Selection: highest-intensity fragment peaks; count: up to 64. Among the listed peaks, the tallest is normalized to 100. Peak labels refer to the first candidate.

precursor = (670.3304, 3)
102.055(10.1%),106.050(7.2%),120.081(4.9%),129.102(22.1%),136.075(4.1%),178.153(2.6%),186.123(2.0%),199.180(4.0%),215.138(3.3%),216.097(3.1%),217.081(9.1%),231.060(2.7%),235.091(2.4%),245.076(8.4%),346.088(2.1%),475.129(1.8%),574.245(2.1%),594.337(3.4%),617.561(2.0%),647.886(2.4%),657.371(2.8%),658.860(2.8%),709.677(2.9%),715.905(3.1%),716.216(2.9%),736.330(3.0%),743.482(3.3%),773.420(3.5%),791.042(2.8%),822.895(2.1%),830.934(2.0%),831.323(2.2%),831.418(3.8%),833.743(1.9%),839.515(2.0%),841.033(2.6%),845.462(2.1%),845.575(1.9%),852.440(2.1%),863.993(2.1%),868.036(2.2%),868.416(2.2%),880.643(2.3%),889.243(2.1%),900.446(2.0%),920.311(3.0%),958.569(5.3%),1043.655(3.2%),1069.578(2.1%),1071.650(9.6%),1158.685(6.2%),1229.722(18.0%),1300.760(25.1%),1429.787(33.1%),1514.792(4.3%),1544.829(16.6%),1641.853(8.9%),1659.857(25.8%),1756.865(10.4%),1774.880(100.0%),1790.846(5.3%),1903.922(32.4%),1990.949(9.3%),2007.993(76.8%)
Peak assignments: 102.055: imm E | 106.050: y1 | 136.075: imm Y | 216.097: internal-SQ | 217.081: y2-H2O | 231.060: internal-DD | 235.091: y2 | 245.076: internal-ED | 346.088: internal-DDD | 475.129: internal-EDDD | 743.482: b6 | 920.311: y9-H2O | 958.569: b8 | 1043.655: a9 | 1071.650: b9 | 1158.685: b10 | 1229.722: b11 | 1300.760: b12 | 1544.829: b14 | 1641.853: b15-H2O | 1659.857: b15 | 1756.865: b16-H2O | 1774.880: b16 | 1903.922: b17
Match: IPKKYISQISAAEDDDES
How sure: 0.99
Chemical formula: C86H137N21O34 | Error: +2.8 ppm | Backbone bonds with an ion: 10 of 17 | Neutral mass: 2007.969 Da | Order not shown by the fragments: I1-I6, S7-Q8, E13-D14

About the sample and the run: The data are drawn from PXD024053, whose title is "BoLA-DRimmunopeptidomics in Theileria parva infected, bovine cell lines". This sample is of Bos taurus origin. Cell lysis, BoLA-I depletion then BoLA-DR immunoaffinity capture (ILA-21), acid elution, RP-HPLC fractionation with odd/even pooling; nanoLC-MS/MS on PepMap C18, HCD top20 on Orbitrap Fusion Lumos or Q Exactive HF-X. No protease step here; the peptides were measured undigested.